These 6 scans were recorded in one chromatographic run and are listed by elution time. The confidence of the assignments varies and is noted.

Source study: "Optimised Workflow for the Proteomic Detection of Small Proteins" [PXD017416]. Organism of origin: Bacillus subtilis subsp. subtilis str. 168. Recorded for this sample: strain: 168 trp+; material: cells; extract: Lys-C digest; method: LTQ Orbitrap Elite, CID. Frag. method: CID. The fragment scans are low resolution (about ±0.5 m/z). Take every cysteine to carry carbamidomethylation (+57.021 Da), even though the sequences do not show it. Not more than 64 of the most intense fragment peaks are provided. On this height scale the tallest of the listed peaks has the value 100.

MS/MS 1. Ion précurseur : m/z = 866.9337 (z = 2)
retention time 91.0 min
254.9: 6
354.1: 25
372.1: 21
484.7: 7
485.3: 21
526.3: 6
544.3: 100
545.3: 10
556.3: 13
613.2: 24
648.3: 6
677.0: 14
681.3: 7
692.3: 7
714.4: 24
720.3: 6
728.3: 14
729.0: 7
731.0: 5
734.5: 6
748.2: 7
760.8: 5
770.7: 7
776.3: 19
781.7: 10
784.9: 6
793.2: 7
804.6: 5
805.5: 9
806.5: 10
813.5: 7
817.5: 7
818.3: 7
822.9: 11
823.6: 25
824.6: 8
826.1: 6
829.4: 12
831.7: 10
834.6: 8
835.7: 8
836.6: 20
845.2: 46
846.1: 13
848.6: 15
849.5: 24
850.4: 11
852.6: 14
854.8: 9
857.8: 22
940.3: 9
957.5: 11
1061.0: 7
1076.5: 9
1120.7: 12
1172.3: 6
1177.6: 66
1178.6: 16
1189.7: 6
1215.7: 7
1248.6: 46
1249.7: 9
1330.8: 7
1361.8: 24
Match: [Carbamyl]-GATVLAGYQDGIPHYK
Match probability: 90%
Not ruled out: n/a
Chemical formula: C78H117N21O24
Theoretical neutral mass: 1731.8580 Da
Error: -3.0 ppm
Source protein: Penicillin-binding protein H (pbpH, Q796K8)
Protein positions: 419-434
Fragment matches:
254.9: 6 = ?
354.1: 25 = b4-H2O
372.1: 21 = b4
484.7: 7 = ?
485.3: 21 = b5
526.3: 6 = y4-H2O
544.3: 100 = y4
545.3: 10 = y4 iso1
556.3: 13 = b6
613.2: 24 = b7
648.3: 6 = ?
677.0: 14 = ?
681.3: 7 = y12++
692.3: 7 = ?
714.4: 24 = y6
720.3: 6 = ?
728.3: 14 = ?
729.0: 7 = ?
731.0: 5 = y13++
734.5: 6 = ?
748.2: 7 = ?
760.8: 5 = ?
770.7: 7 = ?
776.3: 19 = b8
781.7: 10 = y14++
784.9: 6 = ?
793.2: 7 = ?
804.6: 5 = ?
805.5: 9 = ?
806.5: 10 = ?
813.5: 7 = ?
817.5: 7 = ?
818.3: 7 = ?
822.9: 11 = ?
823.6: 25 = ?
824.6: 8 = ?
826.1: 6 = ?
829.4: 12 = y7
831.7: 10 = ?
834.6: 8 = ?
835.7: 8 = ?
836.6: 20 = ?
845.2: 46 = ?
846.1: 13 = ?
848.6: 15 = ?
849.5: 24 = ?
850.4: 11 = ?
852.6: 14 = ?
854.8: 9 = ?
857.8: 22 = precursor-H2O++
940.3: 9 = ?
957.5: 11 = y8
1061.0: 7 = ?
1076.5: 9 = b11
1120.7: 12 = y9
1172.3: 6 = ?
1177.6: 66 = y10
1178.6: 16 = y10 iso1
1189.7: 6 = b12
1215.7: 7 = ?
1248.6: 46 = y11
1249.7: 9 = y11 iso1
1330.8: 7 = ?
1361.8: 24 = y12

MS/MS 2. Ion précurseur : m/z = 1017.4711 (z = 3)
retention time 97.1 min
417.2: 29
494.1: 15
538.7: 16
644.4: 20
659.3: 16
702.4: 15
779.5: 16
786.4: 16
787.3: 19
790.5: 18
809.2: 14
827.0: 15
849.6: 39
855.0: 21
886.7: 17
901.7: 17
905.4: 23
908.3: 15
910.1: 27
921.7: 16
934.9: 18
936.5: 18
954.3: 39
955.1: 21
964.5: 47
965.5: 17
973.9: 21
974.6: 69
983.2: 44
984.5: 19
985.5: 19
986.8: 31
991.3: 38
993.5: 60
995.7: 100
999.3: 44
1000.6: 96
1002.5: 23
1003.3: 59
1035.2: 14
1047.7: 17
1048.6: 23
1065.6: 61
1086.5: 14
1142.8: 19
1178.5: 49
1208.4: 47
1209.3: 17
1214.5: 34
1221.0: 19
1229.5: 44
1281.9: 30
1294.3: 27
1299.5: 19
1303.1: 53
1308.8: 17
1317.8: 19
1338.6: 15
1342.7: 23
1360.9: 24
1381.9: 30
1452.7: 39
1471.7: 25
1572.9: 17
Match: STVSAFSDQYQQETGDQLTDFNK[Carbamyl]GNVK
Match probability: 90%
Not ruled out: n/a
Chemical formula: C129H196N36O50
Theoretical neutral mass: 3049.3901 Da
Error: +0.4 ppm
Source protein: NH(3)-dependent NAD(+) synthetase (nadE, P08164)
Protein positions: 110-136
Fragment matches:
417.2: 29 = y4
494.1: 15 = ?
538.7: 16 = ?
644.4: 20 = ?
659.3: 16 = ?
702.4: 15 = y6
779.5: 16 = ?
786.4: 16 = ?
787.3: 19 = ?
790.5: 18 = y14++
809.2: 14 = ?
827.0: 15 = ?
849.6: 39 = y7
855.0: 21 = y15++
886.7: 17 = ?
901.7: 17 = ?
905.4: 23 = b9-H2O
908.3: 15 = ?
910.1: 27 = y16-H2O++
921.7: 16 = ?
934.9: 18 = ?
936.5: 18 = ?
954.3: 39 = ?
955.1: 21 = ?
964.5: 47 = y8
965.5: 17 = y8 iso1
973.9: 21 = ?
974.6: 69 = ?
983.2: 44 = y17++
984.5: 19 = b18-H2O++
985.5: 19 = ?
986.8: 31 = ?
991.3: 38 = ?
993.5: 60 = b18++
995.7: 100 = ?
999.3: 44 = ?
1000.6: 96 = ?
1002.5: 23 = ?
1003.3: 59 = ?
1035.2: 14 = b19-H2O++
1047.7: 17 = ?
1048.6: 23 = y9-NH3
1065.6: 61 = y9
1086.5: 14 = b10
1142.8: 19 = ?
1178.5: 49 = y10
1208.4: 47 = ?
1209.3: 17 = ?
1214.5: 34 = b11
1221.0: 19 = ?
1229.5: 44 = y21++
1281.9: 30 = ?
1294.3: 27 = ?
1299.5: 19 = ?
1303.1: 53 = y22++
1308.8: 17 = b23-H2O++
1317.8: 19 = b23++
1338.6: 15 = y23++
1342.7: 23 = b12
1360.9: 24 = ?
1381.9: 30 = y24++
1452.7: 39 = b26++
1471.7: 25 = b13
1572.9: 17 = ?

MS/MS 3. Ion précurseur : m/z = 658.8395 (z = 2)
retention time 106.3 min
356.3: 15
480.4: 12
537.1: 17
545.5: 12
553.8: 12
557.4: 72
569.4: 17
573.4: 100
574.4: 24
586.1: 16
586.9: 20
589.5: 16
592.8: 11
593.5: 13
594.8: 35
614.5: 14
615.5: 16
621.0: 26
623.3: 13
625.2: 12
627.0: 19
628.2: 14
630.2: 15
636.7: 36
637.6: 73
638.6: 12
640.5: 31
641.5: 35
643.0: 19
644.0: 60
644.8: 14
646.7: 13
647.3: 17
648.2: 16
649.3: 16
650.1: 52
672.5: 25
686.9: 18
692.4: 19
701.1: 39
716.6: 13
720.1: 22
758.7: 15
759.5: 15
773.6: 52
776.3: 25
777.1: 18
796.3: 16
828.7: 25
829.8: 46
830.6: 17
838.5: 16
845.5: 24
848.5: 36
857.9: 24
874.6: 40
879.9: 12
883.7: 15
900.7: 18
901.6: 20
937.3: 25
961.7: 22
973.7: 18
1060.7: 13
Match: [Carbamyl]-NVVIDPVMVCK
Match probability: 25%
Not ruled out: something unlisted (confidence 75%)
Fragment matches:
356.3: 15 = b3
480.4: 12 = ?
537.1: 17 = ?
545.5: 12 = ?
553.8: 12 = ?
557.4: 72 = ?
569.4: 17 = ?
573.4: 100 = ?
574.4: 24 = ?
586.1: 16 = ?
586.9: 20 = ?
589.5: 16 = ?
592.8: 11 = ?
593.5: 13 = ?
594.8: 35 = ?
614.5: 14 = ?
615.5: 16 = ?
621.0: 26 = ?
623.3: 13 = ?
625.2: 12 = ?
627.0: 19 = ?
628.2: 14 = ?
630.2: 15 = ?
636.7: 36 = y5
637.6: 73 = ?
638.6: 12 = ?
640.5: 31 = ?
641.5: 35 = ?
643.0: 19 = ?
644.0: 60 = ?
644.8: 14 = ?
646.7: 13 = ?
647.3: 17 = ?
648.2: 16 = ?
649.3: 16 = ?
650.1: 52 = precursor-H2O++
672.5: 25 = ?
686.9: 18 = ?
692.4: 19 = ?
701.1: 39 = ?
716.6: 13 = ?
720.1: 22 = ?
758.7: 15 = ?
759.5: 15 = ?
773.6: 52 = ?
776.3: 25 = ?
777.1: 18 = ?
796.3: 16 = ?
828.7: 25 = ?
829.8: 46 = ?
830.6: 17 = ?
838.5: 16 = ?
845.5: 24 = ?
848.5: 36 = y7
857.9: 24 = ?
874.6: 40 = ?
879.9: 12 = ?
883.7: 15 = ?
900.7: 18 = ?
901.6: 20 = ?
937.3: 25 = ?
961.7: 22 = y8
973.7: 18 = ?
1060.7: 13 = y9

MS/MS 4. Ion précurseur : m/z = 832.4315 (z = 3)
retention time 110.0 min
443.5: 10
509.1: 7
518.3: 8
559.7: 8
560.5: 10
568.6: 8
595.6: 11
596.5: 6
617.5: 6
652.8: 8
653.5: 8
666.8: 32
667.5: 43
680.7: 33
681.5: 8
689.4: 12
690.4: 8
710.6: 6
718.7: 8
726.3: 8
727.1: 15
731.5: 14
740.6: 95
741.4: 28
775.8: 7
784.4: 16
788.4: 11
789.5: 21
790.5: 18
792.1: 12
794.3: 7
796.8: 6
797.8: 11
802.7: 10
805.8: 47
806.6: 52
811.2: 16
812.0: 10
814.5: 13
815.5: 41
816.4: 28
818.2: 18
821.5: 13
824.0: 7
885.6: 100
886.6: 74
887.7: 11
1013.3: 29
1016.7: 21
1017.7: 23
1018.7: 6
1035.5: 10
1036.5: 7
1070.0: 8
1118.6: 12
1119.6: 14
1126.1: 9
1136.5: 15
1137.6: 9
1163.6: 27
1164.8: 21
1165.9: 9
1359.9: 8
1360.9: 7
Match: [Carbamyl]-VHTPHGSFETPVFMPVGTLATVK
Match probability: 35%
Not ruled out: something unlisted (confidence 65%)
Fragment matches:
443.5: 10 = y9++
509.1: 7 = y10++
518.3: 8 = b9++
559.7: 8 = ?
560.5: 10 = ?
568.6: 8 = ?
595.6: 11 = ?
596.5: 6 = ?
617.5: 6 = b11++
652.8: 8 = ?
653.5: 8 = ?
666.8: 32 = b12++
667.5: 43 = ?
680.7: 33 = y13++
681.5: 8 = ?
689.4: 12 = y7
690.4: 8 = ?
710.6: 6 = ?
718.7: 8 = ?
726.3: 8 = ?
727.1: 15 = ?
731.5: 14 = ?
740.6: 95 = b13++
741.4: 28 = ?
775.8: 7 = ?
784.4: 16 = ?
788.4: 11 = y8
789.5: 21 = ?
790.5: 18 = ?
792.1: 12 = ?
794.3: 7 = ?
796.8: 6 = ?
797.8: 11 = ?
802.7: 10 = ?
805.8: 47 = b14++
806.6: 52 = ?
811.2: 16 = ?
812.0: 10 = ?
814.5: 13 = ?
815.5: 41 = ?
816.4: 28 = ?
818.2: 18 = ?
821.5: 13 = ?
824.0: 7 = ?
885.6: 100 = y9
886.6: 74 = ?
887.7: 11 = ?
1013.3: 29 = ?
1016.7: 21 = y10
1017.7: 23 = ?
1018.7: 6 = ?
1035.5: 10 = b9
1036.5: 7 = b9 iso1
1070.0: 8 = ?
1118.6: 12 = b10-H2O
1119.6: 14 = ?
1126.1: 9 = ?
1136.5: 15 = b10
1137.6: 9 = b10 iso1
1163.6: 27 = y11
1164.8: 21 = y11 iso1
1165.9: 9 = ?
1359.9: 8 = y13
1360.9: 7 = y13 iso1

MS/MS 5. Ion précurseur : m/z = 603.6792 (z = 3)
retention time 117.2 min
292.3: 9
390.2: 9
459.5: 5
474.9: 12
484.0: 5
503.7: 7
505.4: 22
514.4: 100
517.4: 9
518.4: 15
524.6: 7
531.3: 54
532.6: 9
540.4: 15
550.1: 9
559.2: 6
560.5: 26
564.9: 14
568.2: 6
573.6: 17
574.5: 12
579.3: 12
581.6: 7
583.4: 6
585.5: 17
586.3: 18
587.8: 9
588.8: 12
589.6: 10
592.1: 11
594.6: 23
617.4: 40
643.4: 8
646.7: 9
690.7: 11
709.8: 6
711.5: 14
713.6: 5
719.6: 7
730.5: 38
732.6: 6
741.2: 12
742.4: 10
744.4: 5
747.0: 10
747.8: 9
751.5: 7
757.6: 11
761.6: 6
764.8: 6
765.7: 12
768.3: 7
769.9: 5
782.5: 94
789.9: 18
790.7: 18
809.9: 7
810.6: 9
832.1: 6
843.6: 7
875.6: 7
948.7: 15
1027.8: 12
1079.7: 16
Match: [Carbamyl]-RLLDLGAPSIIVQNEK
Match probability: 75%
Not ruled out: something unlisted (confidence 25%)
Fragment matches:
292.3: 9 = ?
390.2: 9 = y3
459.5: 5 = ?
474.9: 12 = b9-H2O++
484.0: 5 = b9++
503.7: 7 = ?
505.4: 22 = y9-H2O++
514.4: 100 = y9++
517.4: 9 = ?
518.4: 15 = y4
524.6: 7 = ?
531.3: 54 = b10-H2O++
532.6: 9 = ?
540.4: 15 = b10++
550.1: 9 = y10++
559.2: 6 = ?
560.5: 26 = ?
564.9: 14 = ?
568.2: 6 = ?
573.6: 17 = ?
574.5: 12 = ?
579.3: 12 = ?
581.6: 7 = ?
583.4: 6 = ?
585.5: 17 = ?
586.3: 18 = ?
587.8: 9 = ?
588.8: 12 = ?
589.6: 10 = ?
592.1: 11 = ?
594.6: 23 = ?
617.4: 40 = y5
643.4: 8 = ?
646.7: 9 = b12++
690.7: 11 = ?
709.8: 6 = ?
711.5: 14 = b6
713.6: 5 = y6-NH3
719.6: 7 = ?
730.5: 38 = y6
732.6: 6 = ?
741.2: 12 = ?
742.4: 10 = ?
744.4: 5 = ?
747.0: 10 = ?
747.8: 9 = ?
751.5: 7 = ?
757.6: 11 = ?
761.6: 6 = ?
764.8: 6 = ?
765.7: 12 = ?
768.3: 7 = ?
769.9: 5 = ?
782.5: 94 = b7
789.9: 18 = ?
790.7: 18 = ?
809.9: 7 = ?
810.6: 9 = ?
832.1: 6 = b15++
843.6: 7 = y7
875.6: 7 = ?
948.7: 15 = ?
1027.8: 12 = y9
1079.7: 16 = b10

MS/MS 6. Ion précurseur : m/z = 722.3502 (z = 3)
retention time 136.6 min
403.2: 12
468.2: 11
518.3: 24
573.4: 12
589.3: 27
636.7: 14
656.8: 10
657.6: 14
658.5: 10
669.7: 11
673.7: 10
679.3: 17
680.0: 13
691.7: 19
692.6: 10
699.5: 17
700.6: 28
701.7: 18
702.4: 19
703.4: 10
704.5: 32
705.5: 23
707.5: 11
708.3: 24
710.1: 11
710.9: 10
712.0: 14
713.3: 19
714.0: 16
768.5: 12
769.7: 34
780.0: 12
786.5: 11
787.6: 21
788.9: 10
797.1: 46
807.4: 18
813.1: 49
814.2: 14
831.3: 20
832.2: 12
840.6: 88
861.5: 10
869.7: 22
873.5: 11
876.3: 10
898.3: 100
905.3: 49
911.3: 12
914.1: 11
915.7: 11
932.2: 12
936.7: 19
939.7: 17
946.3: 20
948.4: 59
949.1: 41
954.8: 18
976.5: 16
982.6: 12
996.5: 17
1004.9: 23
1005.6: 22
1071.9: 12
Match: [Carbamyl]-ILSESGLNITSAESMADGAQK
Match probability: 85%
Not ruled out: something unlisted (confidence 15%)
Chemical formula: C88H149N25O36S
Theoretical neutral mass: 2164.0318 Da
Error: -1.4 ppm
Source protein: Succinate--CoA ligase [ADP-forming] subunit beta (sucC, P80886)
Protein positions: 360-380
Fragment matches:
403.2: 12 = y4
468.2: 11 = b4-H2O
518.3: 24 = y5
573.4: 12 = b5
589.3: 27 = y6
636.7: 14 = ?
656.8: 10 = ?
657.6: 14 = ?
658.5: 10 = ?
669.7: 11 = ?
673.7: 10 = ?
679.3: 17 = ?
680.0: 13 = b13++
691.7: 19 = ?
692.6: 10 = ?
699.5: 17 = ?
700.6: 28 = ?
701.7: 18 = ?
702.4: 19 = ?
703.4: 10 = ?
704.5: 32 = ?
705.5: 23 = ?
707.5: 11 = ?
708.3: 24 = ?
710.1: 11 = ?
710.9: 10 = ?
712.0: 14 = y14++
713.3: 19 = ?
714.0: 16 = ?
768.5: 12 = y15++
769.7: 34 = ?
780.0: 12 = ?
786.5: 11 = ?
787.6: 21 = ?
788.9: 10 = b15++
797.1: 46 = y16++
807.4: 18 = y8
813.1: 49 = ?
814.2: 14 = ?
831.3: 20 = ?
832.2: 12 = ?
840.6: 88 = y17++
861.5: 10 = ?
869.7: 22 = ?
873.5: 11 = ?
876.3: 10 = ?
898.3: 100 = ?
905.3: 49 = y18++
911.3: 12 = ?
914.1: 11 = ?
915.7: 11 = ?
932.2: 12 = ?
936.7: 19 = y9
939.7: 17 = ?
946.3: 20 = b19++
948.4: 59 = y19++
949.1: 41 = ?
954.8: 18 = ?
976.5: 16 = ?
982.6: 12 = ?
996.5: 17 = ?
1004.9: 23 = ?
1005.6: 22 = ?
1071.9: 12 = ?